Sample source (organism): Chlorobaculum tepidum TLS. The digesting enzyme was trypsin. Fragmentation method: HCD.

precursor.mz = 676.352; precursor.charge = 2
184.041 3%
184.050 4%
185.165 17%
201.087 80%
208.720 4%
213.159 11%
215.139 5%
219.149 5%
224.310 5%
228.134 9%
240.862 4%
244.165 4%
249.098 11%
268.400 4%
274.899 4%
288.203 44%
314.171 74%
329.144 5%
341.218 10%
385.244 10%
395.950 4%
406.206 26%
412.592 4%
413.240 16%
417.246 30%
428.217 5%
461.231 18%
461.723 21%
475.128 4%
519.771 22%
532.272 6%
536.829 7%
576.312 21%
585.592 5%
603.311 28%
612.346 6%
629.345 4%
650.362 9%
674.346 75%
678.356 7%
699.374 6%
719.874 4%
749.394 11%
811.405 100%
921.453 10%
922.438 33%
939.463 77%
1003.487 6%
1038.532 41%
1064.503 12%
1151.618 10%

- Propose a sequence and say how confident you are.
  AELVQHAADELR, probability 0.99

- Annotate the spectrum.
  y7 = 811.405; b2 = 201.087; y8 = 939.463; y6 = 674.346; b3 = 314.171; y2 = 288.203; y9 = 1038.532; y8-NH3 = 922.438; y3 = 417.246; y5 = 603.311; y7 2+ = 406.206; y9 2+ = 519.771; y8-NH3 2+ = 461.723; y10 2+ = 576.312; y8-H2O 2+ = 461.231; LV-CO internal = 185.165; b4 = 413.240; b10 = 1064.503; LV internal = 213.159; b7 = 749.394; y8-H2O = 921.453; LVQ internal = 341.218; a4 = 385.244; y10 = 1151.618; VQ internal = 228.134; a6 = 650.362; b6 = 678.356; y4 = 532.272

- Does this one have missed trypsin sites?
  There are none.

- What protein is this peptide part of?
  Ferritin/DPS domain-containing protein (CT1328, Q8KCT3), residues 51 to 62.

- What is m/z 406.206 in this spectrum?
  m/z 406.206 = y7 2+; the last 7 residues (HAADELR), charge 2+.

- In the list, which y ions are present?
  y2, y3, y4, y5, y6, y7, y8, y9 and y10.